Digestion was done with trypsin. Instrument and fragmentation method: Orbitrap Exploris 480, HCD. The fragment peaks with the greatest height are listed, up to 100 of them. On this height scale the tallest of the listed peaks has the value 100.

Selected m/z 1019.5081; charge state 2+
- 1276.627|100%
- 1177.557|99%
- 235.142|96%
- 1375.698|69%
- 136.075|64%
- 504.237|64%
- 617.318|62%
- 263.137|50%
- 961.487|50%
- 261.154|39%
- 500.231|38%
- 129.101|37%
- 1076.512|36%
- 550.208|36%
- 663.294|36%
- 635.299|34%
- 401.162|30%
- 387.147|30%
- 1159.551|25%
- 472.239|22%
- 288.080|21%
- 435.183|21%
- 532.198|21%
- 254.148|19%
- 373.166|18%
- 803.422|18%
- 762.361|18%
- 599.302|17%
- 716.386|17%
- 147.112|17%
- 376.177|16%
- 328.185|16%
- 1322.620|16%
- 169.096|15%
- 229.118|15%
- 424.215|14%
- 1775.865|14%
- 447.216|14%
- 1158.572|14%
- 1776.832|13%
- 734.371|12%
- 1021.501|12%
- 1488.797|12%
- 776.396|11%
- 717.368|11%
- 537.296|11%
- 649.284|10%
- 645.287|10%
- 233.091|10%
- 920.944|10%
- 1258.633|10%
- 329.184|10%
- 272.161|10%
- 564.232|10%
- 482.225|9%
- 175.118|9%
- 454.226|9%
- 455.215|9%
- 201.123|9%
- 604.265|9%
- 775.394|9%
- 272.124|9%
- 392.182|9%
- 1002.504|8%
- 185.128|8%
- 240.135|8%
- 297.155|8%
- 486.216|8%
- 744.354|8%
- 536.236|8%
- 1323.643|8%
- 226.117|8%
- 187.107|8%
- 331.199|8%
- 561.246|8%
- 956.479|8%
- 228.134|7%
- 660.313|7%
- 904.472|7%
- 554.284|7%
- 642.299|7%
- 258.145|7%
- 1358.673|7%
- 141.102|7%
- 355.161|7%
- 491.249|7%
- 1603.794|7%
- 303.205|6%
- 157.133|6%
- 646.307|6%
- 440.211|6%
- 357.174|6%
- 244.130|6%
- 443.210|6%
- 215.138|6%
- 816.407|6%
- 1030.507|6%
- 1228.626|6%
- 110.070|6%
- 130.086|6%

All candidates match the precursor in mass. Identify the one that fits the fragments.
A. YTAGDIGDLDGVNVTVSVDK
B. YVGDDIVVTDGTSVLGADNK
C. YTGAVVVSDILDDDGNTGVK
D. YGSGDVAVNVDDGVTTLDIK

(B)

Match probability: 0.99
Interpreted peaks: 147.11 y1 +K, 261.15 y2 +N, 376.18 y3 +D, 447.22 y4 +A, 504.24 y5 +G, 617.32 y6 +L, 716.39 y7 +V, 803.42 y8 +S, 904.47 y9 +T, 961.49 y10 +G, 1076.51 y11 +D, 1177.56 y12 +T, 1276.63 y13 +V, 1375.70 y14 +V, 1488.80 y15 +I, 1603.79 y16 +D, 1775.87 y18 +GD, 263.14 b2 +YV, 435.18 b4 +GD, 550.21 b5 +D, 663.29 b6 +I, 762.36 b7 +V, 129.10 y1-H2O, 130.09 y1-NH3, 244.13 y2-NH3, 599.30 y6-H2O, 472.24 y10-H2O 2+, 1159.55 y12-H2O, 1258.63 y13-H2O, 1358.67 y14-NH3, 532.20 b5-H2O, 645.29 b6-H2O, 744.35 b7-H2O, 235.14 a2, 635.30 a6, 734.37 a7, 169.10 int SV-H2O, 187.11 int SV, 201.12 int VT, 229.12 int DI, 272.12 int VGD, 288.08 int GDD, 328.19 int DIV, 357.17 int LGAD, 373.17 int VTDG, 387.15 int VGDD, 401.16 int GDDI, 443.21 int DDIV, 136.08 imm Y